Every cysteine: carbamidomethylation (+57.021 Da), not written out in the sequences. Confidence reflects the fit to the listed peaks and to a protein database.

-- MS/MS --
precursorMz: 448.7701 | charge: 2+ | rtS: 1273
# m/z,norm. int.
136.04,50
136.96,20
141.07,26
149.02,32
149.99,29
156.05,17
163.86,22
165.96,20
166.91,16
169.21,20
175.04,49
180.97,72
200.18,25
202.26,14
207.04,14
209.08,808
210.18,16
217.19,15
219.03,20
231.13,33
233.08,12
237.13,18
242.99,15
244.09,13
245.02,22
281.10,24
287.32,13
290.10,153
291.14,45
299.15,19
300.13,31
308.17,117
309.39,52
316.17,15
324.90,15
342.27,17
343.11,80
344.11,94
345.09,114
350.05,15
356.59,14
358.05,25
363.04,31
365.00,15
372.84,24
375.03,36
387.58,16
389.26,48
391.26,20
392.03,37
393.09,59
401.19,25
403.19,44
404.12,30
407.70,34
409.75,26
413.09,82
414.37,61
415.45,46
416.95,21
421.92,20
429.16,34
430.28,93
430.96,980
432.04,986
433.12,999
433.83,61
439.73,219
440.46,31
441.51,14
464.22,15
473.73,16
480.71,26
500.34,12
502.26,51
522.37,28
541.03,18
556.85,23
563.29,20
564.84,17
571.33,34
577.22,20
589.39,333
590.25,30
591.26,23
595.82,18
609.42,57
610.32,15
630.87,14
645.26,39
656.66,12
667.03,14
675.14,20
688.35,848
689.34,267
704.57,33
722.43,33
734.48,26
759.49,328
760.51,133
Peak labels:
175.04,y1 +R
389.26,y3 +TI
502.26,y4 +L
589.39,y5 +S
688.35,y6 +V
345.09,y6^2+
759.49,y7 +A
209.08,b2 +HA
308.17,b3 +V
609.42,b6 +SLT
722.43,b7 +I
571.33,y5-H2O
290.10,b3-H2O
439.73,precursor-H2O^2+
590.25,y5 isotope
610.32,b6 isotope
689.34,y6 isotope
760.51,y7 isotope
First choice: HAVSLTIR
Estimated probability: 99%
Elemental formula: C39H69N13O11
Matched intensity: 41%
Measured neutral mass: 895.526 Da
Termini: one end was not made by the enzyme
Stretches of unproven order: none

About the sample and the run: The sample derives from Cutibacterium granulosum DSM 20700. Digestion of the proteins employed trypsin. Precursors were fragmented using CID; instrument: Orbitrap Fusion Lumos. Low-resolution MS/MS; allow 0.5 m/z on fragment masses.